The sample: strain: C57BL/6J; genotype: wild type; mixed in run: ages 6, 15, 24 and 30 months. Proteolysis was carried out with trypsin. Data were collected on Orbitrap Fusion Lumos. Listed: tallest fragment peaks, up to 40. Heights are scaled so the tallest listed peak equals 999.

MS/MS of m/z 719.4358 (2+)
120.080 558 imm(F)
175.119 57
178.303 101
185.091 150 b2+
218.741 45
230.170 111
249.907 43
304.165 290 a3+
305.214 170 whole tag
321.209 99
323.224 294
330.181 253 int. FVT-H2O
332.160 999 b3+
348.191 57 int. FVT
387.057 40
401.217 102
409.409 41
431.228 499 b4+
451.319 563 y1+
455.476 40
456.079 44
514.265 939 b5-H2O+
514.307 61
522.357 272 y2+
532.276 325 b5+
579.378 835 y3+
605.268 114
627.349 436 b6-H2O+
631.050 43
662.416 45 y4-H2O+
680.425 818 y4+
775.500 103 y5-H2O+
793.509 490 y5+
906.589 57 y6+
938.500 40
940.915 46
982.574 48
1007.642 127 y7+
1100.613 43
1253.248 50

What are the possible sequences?
(ac)-AAFVTLLTGAK(tmtpro) (prob. 99%)

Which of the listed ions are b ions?
b2, b3, b4 and b5.